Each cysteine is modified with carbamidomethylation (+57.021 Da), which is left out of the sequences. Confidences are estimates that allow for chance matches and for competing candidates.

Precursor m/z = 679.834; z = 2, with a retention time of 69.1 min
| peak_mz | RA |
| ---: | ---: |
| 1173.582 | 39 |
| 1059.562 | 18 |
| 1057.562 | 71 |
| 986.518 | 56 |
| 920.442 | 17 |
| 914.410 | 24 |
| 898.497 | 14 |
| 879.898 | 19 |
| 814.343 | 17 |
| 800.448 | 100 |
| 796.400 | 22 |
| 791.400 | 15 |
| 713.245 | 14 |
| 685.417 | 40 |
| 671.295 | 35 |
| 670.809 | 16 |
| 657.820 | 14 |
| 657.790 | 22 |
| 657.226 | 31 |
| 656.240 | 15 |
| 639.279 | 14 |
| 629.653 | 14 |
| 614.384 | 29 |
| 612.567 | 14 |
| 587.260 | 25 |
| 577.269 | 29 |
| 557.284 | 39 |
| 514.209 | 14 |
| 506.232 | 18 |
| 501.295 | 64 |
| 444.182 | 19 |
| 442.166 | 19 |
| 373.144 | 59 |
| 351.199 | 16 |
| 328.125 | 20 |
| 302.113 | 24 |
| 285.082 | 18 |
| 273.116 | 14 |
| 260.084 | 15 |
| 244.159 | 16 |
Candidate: WDAWN(deam)ALGSLPK (secure)
Elemental formula: C64H91N15O18
Measured neutral mass: 1357.653 Da
Peak assignments:
m/z 800.45: y8
m/z 1057.56: y10
m/z 501.30: y5
m/z 373.14: b3
m/z 986.52: y9
m/z 685.42: y7
m/z 657.23: b5-NH3
m/z 614.38: y6
m/z 302.11: b2
m/z 444.18: int. AWN(deam)A
m/z 244.16: y2
m/z 656.24: b5-H2O

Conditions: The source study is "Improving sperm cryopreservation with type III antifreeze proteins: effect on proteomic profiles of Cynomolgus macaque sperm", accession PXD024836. Recorded for this sample: organism: Macaca fascicularis; material: sperm. Digested with trypsin. The measurements were made on timsTOF Pro.